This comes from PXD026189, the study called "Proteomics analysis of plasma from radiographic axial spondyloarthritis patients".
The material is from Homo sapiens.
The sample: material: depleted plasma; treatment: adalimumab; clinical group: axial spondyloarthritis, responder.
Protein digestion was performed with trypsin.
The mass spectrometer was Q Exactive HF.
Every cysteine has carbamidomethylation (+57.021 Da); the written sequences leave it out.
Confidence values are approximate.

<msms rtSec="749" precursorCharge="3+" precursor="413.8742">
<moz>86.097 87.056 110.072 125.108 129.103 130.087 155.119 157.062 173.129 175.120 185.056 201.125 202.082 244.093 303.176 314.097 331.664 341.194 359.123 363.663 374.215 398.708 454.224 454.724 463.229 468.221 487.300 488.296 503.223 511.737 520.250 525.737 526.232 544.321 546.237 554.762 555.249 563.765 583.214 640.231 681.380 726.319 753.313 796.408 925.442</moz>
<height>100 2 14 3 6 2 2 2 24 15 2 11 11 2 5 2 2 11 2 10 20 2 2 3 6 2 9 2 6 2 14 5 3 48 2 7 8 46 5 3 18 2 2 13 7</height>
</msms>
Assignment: LSNEN[Deamidated]HGIAQR
Confidence: confident, 99%
PTMs: deamidation on N5
Theoretical neutral mass: 1238.6004 Da
Precursor error: +0.3 ppm
Intensity explained: 87%
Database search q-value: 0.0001
From protein: Inter-alpha-trypsin inhibitor heavy chain H2 (ITIH2, P19823)
Measured neutral mass: 1238.601 Da
Interpreted peaks: [(86.097, "Imm-L/I"), (87.056, "Imm-N"), (110.072, "Imm-H"), (173.129, "a2+"), (175.120, "y1+"), (201.125, "b2+"), (202.082, "int(SN)"), (244.093, "int(NE)"), (303.176, "y2+"), (341.194, "y6++"), (359.123, "int(NEN[Deamidated])"), (374.215, "y3+"), (398.708, "y7++"), (454.224, "y8-H2O++"), (454.724, "y8-H2O++ isotope"), (463.229, "y8++"), (487.300, "y4+"), (511.737, "y9-NH3++"), (520.250, "y9++"), (544.321, "y5+"), (554.762, "y10-H2O++"), (555.249, "y10-NH3++"), (563.765, "y10++"), (681.380, "y6+"), (753.313, "b7+"), (796.408, "y7+"), (925.442, "y8+")]